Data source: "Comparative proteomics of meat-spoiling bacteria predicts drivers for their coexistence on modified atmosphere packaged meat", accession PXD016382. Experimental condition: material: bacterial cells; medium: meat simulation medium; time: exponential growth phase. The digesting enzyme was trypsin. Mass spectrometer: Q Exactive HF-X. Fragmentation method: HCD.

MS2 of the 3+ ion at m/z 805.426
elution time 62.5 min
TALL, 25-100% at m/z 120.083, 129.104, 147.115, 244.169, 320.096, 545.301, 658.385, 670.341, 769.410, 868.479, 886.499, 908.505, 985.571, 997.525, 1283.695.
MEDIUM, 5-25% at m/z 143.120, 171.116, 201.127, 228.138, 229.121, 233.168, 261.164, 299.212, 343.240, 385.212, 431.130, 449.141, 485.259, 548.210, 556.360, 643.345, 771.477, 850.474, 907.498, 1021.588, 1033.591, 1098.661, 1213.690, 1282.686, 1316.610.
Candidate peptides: {"HTVFGQVVEGM[Oxidation]DLVDLISDVPK": "99%"}
Intensity explained: 75%
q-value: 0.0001
Protein match: Peptidyl-prolyl cis-trans isomerase (BTBSAS_220004, A0A1D2LSK3)
Protein positions: 156-177
Explained peaks:
| m/z | ion |
|---|---|
| 244.169 | y2 |
| 769.410 | b7 |
| 886.499 | y8 |
| 868.479 | b8 |
| 670.341 | b6 |
| 985.571 | y9 |
| 545.301 | y5 |
| 997.525 | b9 |
| 320.096 | int GM[Oxidation]D |
| 120.083 | imm F |
| 129.104 | y1-H2O |
| 658.385 | y6 |
| 147.115 | y1 |
| 449.141 | int EGM[Oxidation]D |
| 228.138 | int QV |
| 771.477 | y7 |
| 229.121 | int VE |
| 343.240 | y3 |
| 1316.610 | b12 |
| 1213.690 | y11 |
| 201.127 | int TV |
| 385.212 | b7^2+ |
| 1098.661 | y10 |
| 850.474 | b8-H2O |
| 485.259 | b4 |